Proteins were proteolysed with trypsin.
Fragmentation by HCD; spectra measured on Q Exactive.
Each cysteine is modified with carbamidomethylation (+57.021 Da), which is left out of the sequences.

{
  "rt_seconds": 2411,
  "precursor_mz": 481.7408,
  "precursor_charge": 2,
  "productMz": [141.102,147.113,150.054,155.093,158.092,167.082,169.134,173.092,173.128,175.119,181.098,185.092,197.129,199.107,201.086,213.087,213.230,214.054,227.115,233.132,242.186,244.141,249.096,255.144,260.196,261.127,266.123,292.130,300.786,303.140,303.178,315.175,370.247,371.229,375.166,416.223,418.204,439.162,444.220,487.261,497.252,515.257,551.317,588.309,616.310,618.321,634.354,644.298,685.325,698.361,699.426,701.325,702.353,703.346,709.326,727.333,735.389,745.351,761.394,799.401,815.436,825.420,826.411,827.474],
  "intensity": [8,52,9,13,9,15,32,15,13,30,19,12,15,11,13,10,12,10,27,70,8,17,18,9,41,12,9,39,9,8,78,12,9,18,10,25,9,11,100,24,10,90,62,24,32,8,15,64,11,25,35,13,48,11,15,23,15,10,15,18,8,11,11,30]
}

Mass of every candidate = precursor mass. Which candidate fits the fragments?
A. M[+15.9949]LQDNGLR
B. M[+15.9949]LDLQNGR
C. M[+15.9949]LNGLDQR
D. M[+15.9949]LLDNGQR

The answer is C, M[+15.9949]LNGLDQR.

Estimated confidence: 0.99
Ions assigned: 158.09 -> y1-17 | 175.12 -> y1 | 197.13 -> b2-64 | 233.13 -> a2 | 261.13 -> b2 | 303.18 -> y2 | 375.17 -> b3 | 418.20 -> y3 | 588.31 -> y5 | 685.33 -> y6-17 | 702.35 -> y6 | 815.44 -> y7